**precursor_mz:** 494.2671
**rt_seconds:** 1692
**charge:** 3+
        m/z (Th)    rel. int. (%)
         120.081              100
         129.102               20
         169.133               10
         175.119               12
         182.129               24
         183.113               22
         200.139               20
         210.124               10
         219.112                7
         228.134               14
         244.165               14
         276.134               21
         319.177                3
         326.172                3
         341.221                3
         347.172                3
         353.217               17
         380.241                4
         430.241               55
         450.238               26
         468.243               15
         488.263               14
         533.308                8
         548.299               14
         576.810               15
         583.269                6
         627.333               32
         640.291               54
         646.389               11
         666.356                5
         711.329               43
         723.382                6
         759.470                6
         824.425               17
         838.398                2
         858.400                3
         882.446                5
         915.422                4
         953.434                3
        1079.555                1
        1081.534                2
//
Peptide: QVTGPVPTRDPSAR - 90%
Elemental formula: C62H105N21O21 | Monoisotopic mass: 1479.7794 Da | Precursor mass error: +0.1 ppm | Matched intensity: 34% | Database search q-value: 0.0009 | Protein's organism: Mus musculus | Precursor neutral mass: 1479.779 Da | Order not fixed by the main ion series: Q1-V2, P5-V6, P7-D10, P11-A13
Fragment assignments: 175.119 = y1; 200.139 = a2; 210.124 = b2-H2O; 228.134 = b2; 430.241 = y4; 450.238 = y8++; 488.263 = precursor-H2O+++; 548.299 = y10++; 576.810 = y11++; 627.333 = y12++; 666.356 = internal-PVPTRD; 882.446 = y8-NH3

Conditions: The sample derives from Mus musculus. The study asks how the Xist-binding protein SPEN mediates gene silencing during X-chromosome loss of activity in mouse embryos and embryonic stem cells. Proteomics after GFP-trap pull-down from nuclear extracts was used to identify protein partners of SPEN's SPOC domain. Experimental condition: material: nuclear extract; extract: GFP-trap immunoprecipitate. Cleaved with trypsin. Instrument and fragmentation method: Q Exactive HF-X, HCD.